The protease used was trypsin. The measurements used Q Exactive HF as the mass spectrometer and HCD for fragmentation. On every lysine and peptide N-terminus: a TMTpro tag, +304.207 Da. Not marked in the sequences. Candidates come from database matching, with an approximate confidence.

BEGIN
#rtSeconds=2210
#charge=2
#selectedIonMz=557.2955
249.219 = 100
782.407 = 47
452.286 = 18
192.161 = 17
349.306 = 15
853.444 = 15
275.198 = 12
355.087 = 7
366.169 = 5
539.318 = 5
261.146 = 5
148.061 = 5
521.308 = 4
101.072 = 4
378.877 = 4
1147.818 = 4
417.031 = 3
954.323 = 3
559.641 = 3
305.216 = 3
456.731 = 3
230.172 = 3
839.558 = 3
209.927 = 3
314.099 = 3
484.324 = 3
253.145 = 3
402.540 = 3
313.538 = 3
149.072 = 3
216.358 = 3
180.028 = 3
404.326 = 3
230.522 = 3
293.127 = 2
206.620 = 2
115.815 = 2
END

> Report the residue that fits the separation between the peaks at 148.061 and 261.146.
The distance between the peaks is 113.085, which fits the residue mass of leucine or isoleucine (L/I), 113.084.

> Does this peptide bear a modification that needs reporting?
No modification to report.

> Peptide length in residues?
7 residues.

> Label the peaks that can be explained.
148.061 [y1+ +E] | 261.146 [y2+ +L] | 452.286 [b1+ +F] | 539.318 [b2+ +S] | 782.407 [b4+ +QD] | 853.444 [b5+ +A] | 521.308 [b2-H2O+] | 101.072 [imm Q] | 305.216 [whole tag]

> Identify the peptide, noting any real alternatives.
FSQDALE
Est. probability: 0.98

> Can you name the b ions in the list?
b1, b2, b4 and b5.

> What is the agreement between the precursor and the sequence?
Calculated m/z: 557.2910; error: +8.1 ppm.

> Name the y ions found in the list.
y1 and y2.